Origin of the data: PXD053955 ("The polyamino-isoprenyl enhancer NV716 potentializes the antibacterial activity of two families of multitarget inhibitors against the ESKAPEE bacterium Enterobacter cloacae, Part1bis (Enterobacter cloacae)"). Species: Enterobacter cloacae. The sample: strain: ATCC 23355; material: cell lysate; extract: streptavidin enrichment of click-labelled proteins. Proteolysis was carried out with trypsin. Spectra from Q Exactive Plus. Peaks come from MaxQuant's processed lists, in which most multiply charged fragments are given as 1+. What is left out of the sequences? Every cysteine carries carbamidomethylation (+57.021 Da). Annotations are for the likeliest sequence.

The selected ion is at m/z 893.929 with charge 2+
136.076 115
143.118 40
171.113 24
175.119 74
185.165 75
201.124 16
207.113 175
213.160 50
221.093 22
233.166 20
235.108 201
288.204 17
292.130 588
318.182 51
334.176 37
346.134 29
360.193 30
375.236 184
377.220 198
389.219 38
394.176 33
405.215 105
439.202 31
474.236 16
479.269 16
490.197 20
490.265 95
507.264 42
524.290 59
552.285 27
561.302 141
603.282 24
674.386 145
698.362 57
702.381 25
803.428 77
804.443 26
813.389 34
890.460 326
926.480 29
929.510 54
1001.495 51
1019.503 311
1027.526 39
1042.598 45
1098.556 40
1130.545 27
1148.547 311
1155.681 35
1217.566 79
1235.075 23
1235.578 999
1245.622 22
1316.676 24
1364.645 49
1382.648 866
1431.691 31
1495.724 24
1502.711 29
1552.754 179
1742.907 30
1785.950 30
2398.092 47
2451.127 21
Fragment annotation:
* 175.119 = y1 +R
* 288.204 = y2 +L
* 375.236 = y3 +S
* 490.265 = y4 +D
* 561.302 = y5 +A
* 674.386 = y6 +L
* 803.428 = y7 +E
* 890.460 = y8 +S
* 1019.503 = y9 +E
* 1148.547 = y10 +E
* 1235.578 = y11 +S
* 1382.648 = y12 +F
* 1495.724 = y13 +L
* 1552.754 = y14 +G
* 235.108 = b2 +AY
* 292.130 = b3 +G
* 405.215 = b4 +L
* 552.285 = b5 +F
* 1001.495 = y9-18
* 1130.545 = y10-18
* 1217.566 = y11-18
* 1364.645 = y12-18
* 207.113 = a2
* 377.220 = a4
* 524.290 = a5
* 143.118 = GL-28 internal
* 171.113 = GL internal
* 201.124 = SL internal
* 221.093 = YG internal
* 318.182 = GLF internal
* 334.176 = YGL internal
* 136.076 = immonium Y
* 804.443 = y7 isotope
Best hit: AYGLFSEESELADSLR [0.99]
Modified residues: none
Monoisotopic mass: 1785.8421 Da
Matched intensity: 84%
Neutral mass: 1785.843 Da
Order taken from the database: A1-Y2